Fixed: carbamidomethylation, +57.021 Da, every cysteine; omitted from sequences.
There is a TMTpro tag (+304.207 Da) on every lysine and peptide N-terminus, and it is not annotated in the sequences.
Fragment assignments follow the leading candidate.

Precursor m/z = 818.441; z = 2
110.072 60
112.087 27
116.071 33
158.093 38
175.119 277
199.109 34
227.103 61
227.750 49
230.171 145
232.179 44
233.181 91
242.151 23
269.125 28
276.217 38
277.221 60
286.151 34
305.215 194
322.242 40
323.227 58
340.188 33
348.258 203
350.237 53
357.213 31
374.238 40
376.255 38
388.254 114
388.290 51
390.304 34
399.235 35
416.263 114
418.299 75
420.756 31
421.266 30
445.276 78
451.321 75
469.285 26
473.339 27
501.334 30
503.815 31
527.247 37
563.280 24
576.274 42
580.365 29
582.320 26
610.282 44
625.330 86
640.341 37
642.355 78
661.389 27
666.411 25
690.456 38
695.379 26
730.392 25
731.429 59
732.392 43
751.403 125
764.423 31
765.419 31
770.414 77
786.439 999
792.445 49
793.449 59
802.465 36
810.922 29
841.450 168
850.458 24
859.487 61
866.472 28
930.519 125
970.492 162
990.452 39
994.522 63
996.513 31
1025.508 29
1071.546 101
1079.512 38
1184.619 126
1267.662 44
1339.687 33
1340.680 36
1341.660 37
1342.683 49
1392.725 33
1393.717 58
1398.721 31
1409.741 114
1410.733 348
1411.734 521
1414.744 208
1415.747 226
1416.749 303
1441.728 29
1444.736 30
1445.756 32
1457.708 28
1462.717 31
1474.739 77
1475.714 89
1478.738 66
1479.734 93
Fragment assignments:
m/z 112.087: imm. R-NH3
m/z 158.093: y1-NH3
m/z 175.119: y1
m/z 286.151: y2-NH3
m/z 305.215: tag ion
m/z 399.235: y3-NH3
m/z 416.263: y3
m/z 501.334: b2-CH4SO
m/z 625.330: y5-NH3
m/z 642.355: y5
m/z 695.379: y6-H2O
m/z 731.429: b4-CH4SO
m/z 770.414: y7
m/z 786.439: prec-CH4SO++
m/z 802.465: b5-CH4SO
m/z 841.450: y8
m/z 859.487: b6-CH4SO
m/z 866.472: b5
m/z 930.519: b7-CH4SO
m/z 970.492: y9
m/z 994.522: b7
m/z 1071.546: y10
m/z 1184.619: y11
m/z 1444.736: b11-NH3
Candidate peptides:
#1 M(+15.99)LTEAGAPELQR (very high)
Chemical formula: C63[13C]7H119N17[15N]2O23S | Matched intensity: 37% | Bonds covered: 8 of 11 | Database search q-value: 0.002 | Protein match: ATP-dependent RNA helicase DDX51 (DDX51, Q8N8A6) | Order not fixed by the main ion series: G6-A7, P8-E9, L10-Q11

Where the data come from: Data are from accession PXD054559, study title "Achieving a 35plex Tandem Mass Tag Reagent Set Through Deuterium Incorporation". Species sampled: Homo sapiens. Recorded for this sample: material: cells. The enzyme used for digestion was trypsin. Ion dissociation was performed by HCD.